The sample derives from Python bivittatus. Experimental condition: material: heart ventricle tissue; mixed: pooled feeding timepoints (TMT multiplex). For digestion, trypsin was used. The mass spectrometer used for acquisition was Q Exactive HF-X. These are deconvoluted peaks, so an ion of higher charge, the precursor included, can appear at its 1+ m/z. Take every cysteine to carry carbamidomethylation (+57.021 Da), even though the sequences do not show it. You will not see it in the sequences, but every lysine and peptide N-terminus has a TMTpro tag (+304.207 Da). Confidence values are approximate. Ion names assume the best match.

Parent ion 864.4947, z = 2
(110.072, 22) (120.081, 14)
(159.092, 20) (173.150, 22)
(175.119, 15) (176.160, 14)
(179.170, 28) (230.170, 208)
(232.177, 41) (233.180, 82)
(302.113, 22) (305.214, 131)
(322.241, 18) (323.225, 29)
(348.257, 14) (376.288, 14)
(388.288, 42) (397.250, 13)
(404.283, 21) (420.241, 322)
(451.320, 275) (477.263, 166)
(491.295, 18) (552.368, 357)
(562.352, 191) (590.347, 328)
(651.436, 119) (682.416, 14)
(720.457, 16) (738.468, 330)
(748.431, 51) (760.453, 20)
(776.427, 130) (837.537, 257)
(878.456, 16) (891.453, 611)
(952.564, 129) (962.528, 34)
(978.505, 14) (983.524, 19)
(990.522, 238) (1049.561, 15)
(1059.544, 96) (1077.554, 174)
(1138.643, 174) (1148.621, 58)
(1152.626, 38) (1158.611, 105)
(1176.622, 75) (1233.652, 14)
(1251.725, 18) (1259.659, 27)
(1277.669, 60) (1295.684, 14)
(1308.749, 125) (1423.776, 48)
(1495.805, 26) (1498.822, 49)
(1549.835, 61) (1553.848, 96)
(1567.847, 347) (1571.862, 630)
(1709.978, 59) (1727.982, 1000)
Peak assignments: y1 (451.32), y2 (552.37), y3 (651.44), y4 (738.47), y5 (837.54), y6 (952.56), y7 (1138.64), y8 (1251.73), y9 (1308.75), b1 (420.24), b2 (477.26), b3 (590.35), b4 (776.43), b5 (891.45), b6 (990.52), b7 (1077.55), b8 (1176.62), b9 (1277.67), y4-18 (720.46), b7-18 (1059.54), b8-18 (1158.61), b9-18 (1259.66), a3 (562.35), a4 (748.43), a6 (962.53), a7 (1049.56), a8 (1148.62), precursor (1727.98), int(WD) (302.11), imm W (159.09), cleaved tag (305.21)
Rank 1: DGIWDVSVTK
Chance of being right: 0.99
Other candidates: none
Mods: only the fixed ones
Formula: C66[13C]14H128N14[15N]4O23
Precursor error: -0.1 ppm
Backbone bonds with an ion: 9 of 9
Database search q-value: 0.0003
Source protein: WD repeat-containing protein 37 (WDR37, A0A9F5IQ09)
Location: 185-194
Organism: Python bivittatus
Neutral mass: 1726.975 Da
Stretches of unproven order: none